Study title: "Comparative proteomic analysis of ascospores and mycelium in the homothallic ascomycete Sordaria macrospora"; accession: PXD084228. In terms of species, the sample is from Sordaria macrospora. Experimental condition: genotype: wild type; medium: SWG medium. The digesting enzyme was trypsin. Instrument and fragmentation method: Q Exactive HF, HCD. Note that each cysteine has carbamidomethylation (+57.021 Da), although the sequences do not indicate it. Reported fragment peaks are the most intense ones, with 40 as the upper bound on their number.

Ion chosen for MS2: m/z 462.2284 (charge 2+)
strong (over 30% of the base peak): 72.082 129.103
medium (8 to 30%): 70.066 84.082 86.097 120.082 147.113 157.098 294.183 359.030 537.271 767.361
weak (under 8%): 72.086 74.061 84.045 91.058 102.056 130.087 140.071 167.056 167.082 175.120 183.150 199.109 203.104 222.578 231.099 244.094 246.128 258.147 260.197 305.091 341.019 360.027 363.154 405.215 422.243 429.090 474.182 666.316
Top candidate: GVTEDQFK
Estimated confidence: 99%
PTMs: none
Molecular formula: C40H62N10O15
Theoretical neutral mass: 922.4396 Da
Source protein: Isocitrate lyase (SMACR_04370, A0A8S8ZJP5)
Position in protein: 541-548
Precursor neutral mass: 922.442 Da
Residues whose order the peaks leave open: G1-V2
Assigned peaks:
m/z 72.082: V immonium
m/z 74.061: T immonium
m/z 84.045: E-18 immonium
m/z 84.082: K-17 immonium
m/z 102.056: E immonium
m/z 120.082: F immonium
m/z 129.103: a2
m/z 130.087: y1-17
m/z 147.113: y1
m/z 157.098: b2
m/z 203.104: int. TE-28
m/z 231.099: int. TE
m/z 244.094: int. DQ
m/z 258.147: b3
m/z 294.183: y2
m/z 405.215: y3-17
m/z 422.243: y3
m/z 474.182: int. TEDQ
m/z 537.271: y4
m/z 666.316: y5
m/z 767.361: y6